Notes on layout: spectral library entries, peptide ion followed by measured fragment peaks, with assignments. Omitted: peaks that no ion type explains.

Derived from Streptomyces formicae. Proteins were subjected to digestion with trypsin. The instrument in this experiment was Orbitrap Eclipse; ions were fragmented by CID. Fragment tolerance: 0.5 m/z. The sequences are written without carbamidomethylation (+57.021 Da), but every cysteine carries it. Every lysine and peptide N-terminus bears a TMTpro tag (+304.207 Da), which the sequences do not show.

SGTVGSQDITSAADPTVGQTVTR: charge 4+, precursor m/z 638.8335
479.72 <0.357> y9^2+; 518.74 <0.408> b8^2+; 550.32 <0.127> b3; 572.77 <0.350> y11^2+; 575.42 <1.000> b9^2+; 608.27 <0.219> y12^2+; 649.39 <0.260> b4; 651.83 <0.191> y13^2+
660.34 <0.287> b11-18^2+; 661.35 <0.604> y6; 695.85 <0.511> b12-18^2+; 702.32 <0.564> y14^2+; 704.73 <0.127> b12^2+; 740.40 <0.197> b13^2+; 758.88 <0.149> y15^2+; 760.31 <0.144> y7
816.44 <0.160> y16^2+; 958.54 <0.140> y9; 1036.46 <0.141> b8
Estimated probability: 0.99

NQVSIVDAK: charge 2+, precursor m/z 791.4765
419.27 <0.113> b1; 451.25 <0.193> y1; 522.35 <0.930> y2; 547.26 <0.186> b2; 618.43 <0.083> a3; 637.34 <0.383> y3; 646.42 <0.421> b3; 733.43 <0.187> b4
736.43 <0.329> y4; 782.44 <0.214> parent-18^2+; 828.47 <0.117> b5-18; 846.53 <0.286> b5; 849.52 <0.101> y5; 936.55 <0.503> y6; 937.61 <0.054> y6 M+1; 945.55 <0.363> b6
946.49 <0.049> b6 M+1; 1035.61 <0.182> y7; 1060.59 <1.000> b7; 1061.55 <0.126> b7 M+1; 1131.59 <0.194> b8; 1163.62 <0.119> y8
Estimated probability: 0.99